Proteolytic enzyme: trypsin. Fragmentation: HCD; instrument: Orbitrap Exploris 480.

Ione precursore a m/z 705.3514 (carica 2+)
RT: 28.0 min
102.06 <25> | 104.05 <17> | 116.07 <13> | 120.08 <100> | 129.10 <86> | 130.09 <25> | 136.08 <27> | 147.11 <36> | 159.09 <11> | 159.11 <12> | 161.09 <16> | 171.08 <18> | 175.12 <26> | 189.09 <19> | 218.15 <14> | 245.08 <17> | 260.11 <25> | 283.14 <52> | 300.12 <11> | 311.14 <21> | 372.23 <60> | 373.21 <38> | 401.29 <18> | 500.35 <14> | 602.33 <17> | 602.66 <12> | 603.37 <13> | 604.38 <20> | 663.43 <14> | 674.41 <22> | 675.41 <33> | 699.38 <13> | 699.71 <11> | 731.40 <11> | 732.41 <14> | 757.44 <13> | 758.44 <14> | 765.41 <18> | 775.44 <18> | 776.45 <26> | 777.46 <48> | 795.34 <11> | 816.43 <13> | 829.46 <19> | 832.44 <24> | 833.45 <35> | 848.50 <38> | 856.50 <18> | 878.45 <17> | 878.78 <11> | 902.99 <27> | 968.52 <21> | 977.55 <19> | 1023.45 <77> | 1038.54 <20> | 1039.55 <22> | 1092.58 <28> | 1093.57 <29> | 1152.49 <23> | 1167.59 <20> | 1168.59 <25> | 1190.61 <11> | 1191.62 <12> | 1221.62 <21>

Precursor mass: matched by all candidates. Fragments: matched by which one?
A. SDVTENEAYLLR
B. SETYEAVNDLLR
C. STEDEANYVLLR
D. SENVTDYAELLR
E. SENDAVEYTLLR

Option C, STEDEANYVLLR.

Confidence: 99%
Interpreted peaks: 102.06: immonium E | 136.08: immonium Y | 161.09: a2 | 171.08: b2-H2O | 175.12: y1 | 189.09: b2 | 300.12: b3-H2O | 401.29: y3 | 500.35: y4 | 777.46: y6 | 848.50: y7 | 977.55: y8 | 1092.58: y9 | 1093.57: y9 iso1 | 1221.62: y10